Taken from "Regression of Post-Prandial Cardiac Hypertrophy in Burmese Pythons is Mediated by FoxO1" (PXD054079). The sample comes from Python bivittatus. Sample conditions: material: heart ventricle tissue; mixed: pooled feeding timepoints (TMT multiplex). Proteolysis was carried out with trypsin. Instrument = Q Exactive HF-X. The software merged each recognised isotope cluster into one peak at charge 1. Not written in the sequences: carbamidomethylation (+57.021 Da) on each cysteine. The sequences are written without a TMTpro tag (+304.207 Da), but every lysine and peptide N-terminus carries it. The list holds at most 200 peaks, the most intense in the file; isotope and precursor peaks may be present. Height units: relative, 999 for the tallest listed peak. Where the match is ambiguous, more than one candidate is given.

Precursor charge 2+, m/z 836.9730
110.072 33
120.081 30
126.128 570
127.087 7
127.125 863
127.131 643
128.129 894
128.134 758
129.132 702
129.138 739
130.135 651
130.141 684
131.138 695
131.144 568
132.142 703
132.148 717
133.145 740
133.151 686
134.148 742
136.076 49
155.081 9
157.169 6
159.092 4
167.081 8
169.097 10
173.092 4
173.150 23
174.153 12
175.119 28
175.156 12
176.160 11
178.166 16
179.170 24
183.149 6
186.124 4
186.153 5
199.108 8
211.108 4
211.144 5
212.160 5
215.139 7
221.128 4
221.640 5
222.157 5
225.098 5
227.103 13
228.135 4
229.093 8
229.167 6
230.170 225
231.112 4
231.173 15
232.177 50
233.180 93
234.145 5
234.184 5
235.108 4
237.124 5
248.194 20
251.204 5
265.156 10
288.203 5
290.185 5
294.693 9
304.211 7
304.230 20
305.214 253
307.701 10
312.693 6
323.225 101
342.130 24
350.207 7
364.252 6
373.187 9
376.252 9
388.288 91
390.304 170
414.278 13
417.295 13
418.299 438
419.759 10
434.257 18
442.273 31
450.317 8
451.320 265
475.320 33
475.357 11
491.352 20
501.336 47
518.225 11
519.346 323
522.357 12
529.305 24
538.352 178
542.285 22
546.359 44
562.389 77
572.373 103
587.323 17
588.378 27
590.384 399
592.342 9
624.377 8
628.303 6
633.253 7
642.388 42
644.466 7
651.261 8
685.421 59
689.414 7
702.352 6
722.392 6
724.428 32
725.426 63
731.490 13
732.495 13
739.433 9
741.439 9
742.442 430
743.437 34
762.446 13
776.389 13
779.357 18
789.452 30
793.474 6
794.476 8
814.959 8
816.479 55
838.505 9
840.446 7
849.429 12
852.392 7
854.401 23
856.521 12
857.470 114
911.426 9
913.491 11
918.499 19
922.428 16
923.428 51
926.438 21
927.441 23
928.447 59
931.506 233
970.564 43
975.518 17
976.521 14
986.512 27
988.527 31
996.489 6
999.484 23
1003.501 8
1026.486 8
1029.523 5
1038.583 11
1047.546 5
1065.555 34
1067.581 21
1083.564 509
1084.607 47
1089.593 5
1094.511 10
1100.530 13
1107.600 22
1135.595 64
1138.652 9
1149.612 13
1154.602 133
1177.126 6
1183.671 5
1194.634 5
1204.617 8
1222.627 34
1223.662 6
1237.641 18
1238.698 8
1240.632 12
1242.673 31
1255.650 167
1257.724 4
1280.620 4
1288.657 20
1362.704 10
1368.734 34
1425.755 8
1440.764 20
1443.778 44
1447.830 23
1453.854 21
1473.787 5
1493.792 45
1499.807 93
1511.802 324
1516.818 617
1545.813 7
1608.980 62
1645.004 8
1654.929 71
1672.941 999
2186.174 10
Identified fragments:
120.081 → immonium F
126.128 → reporter
127.125 → reporter
127.131 → reporter
128.129 → reporter
128.134 → reporter
129.132 → reporter
129.138 → reporter
130.135 → reporter
130.141 → reporter
131.138 → reporter
131.144 → reporter
132.142 → reporter
132.148 → reporter
133.145 → reporter
133.151 → reporter
134.148 → reporter
155.081 → internal TA-H2O
169.097 → internal AP
173.092 → internal TA
199.108 → internal PE-CO
227.103 → internal PE
235.108 → internal FS
305.214 → tag ion
342.130 → internal PED
390.304 → a1
418.299 → b1
451.320 → y1
491.352 → a2
501.336 → b2-H2O
519.346 → b2
538.352 → y2
542.285 → y7++
562.389 → a3
572.373 → b3-H2O
590.384 → b3
633.253 → internal PEDGFS
685.421 → y3
724.428 → y4-H2O
742.442 → y4
816.479 → b5
840.446 → y5-NH3
857.470 → y5
913.491 → b6-H2O
931.506 → b6
986.512 → y6
988.527 → b7
1065.555 → y7-H2O
1083.564 → y7
1107.600 → a8
1135.595 → b8
1154.602 → y8
1194.634 → a9
1204.617 → b9-H2O
1222.627 → b9
1237.641 → y9-H2O
1255.650 → y9
1672.941 → precursor
Proposed peptides:
* LTAPEDGFSK: 99%
Mods: only the fixed ones | Formula: C63[13C]14H123N13[15N]4O23 | Backbone bonds with an ion: 9 of 9 | Protein match: Nuclear pore complex protein Nup205 (NUP205, A0A9F2R7A7) | Protein's organism: Python bivittatus | Precursor neutral mass: 1671.931 Da | Stretches of unproven order: none